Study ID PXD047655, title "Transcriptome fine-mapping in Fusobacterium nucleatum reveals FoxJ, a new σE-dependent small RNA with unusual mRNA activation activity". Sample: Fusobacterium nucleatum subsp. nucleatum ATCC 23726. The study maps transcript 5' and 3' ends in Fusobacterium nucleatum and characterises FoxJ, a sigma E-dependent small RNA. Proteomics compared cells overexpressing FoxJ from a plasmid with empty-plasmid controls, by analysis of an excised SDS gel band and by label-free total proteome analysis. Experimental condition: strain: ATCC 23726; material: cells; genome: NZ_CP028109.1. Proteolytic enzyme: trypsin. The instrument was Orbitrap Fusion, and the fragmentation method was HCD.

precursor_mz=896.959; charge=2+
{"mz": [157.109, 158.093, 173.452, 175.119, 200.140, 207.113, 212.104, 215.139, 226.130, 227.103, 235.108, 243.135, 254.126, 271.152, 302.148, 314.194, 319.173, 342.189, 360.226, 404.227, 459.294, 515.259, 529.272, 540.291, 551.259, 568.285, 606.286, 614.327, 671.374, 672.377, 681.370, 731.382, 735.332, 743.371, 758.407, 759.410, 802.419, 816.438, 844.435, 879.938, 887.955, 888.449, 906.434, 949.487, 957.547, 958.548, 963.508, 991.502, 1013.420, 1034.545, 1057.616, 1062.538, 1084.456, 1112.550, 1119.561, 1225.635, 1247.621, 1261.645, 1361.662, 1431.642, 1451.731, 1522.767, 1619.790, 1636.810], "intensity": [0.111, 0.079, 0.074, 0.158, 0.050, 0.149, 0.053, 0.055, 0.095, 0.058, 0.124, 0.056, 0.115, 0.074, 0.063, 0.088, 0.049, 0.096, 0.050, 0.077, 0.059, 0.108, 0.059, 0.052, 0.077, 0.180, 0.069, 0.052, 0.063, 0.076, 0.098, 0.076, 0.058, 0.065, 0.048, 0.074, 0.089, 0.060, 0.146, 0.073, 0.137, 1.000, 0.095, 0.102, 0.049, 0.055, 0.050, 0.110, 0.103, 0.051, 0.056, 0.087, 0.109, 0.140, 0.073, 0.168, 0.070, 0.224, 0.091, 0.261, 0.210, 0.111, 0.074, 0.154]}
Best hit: RNAPEIYFAGQNISGR
How sure: 50%
Alternatives: RNAPEIYFAGQNLSGR, probability 50%
Precursor neutral mass: 1791.903 Da
Fragment matches under the best match: y1-H2O at 157.109; y1-NH3 at 158.093; y1 at 175.119; internal EI-CO at 215.139; internal PE at 227.103; internal EI at 243.135; b2-NH3 at 254.126; b2 at 271.152; y3-NH3 at 302.148; a3 at 314.194; y3 at 319.173; b3 at 342.189; y5-NH3 at 529.272; a5 at 540.291; b5-NH3 at 551.259; b5 at 568.285; b6 at 681.370; y7 at 731.382; y8 at 802.419; a7 at 816.438; b7 at 844.435; precursor-H2O++ at 887.955; precursor-NH3++ at 888.449; y9 at 949.487; a8 at 963.508; b8 at 991.502; a9 at 1034.545; b9 at 1062.538; y10 at 1112.550; b10 at 1119.561; y11 at 1225.635; b11 at 1247.621; b12 at 1361.662; y13 at 1451.731; y14 at 1522.767; y15-NH3 at 1619.790; y15 at 1636.810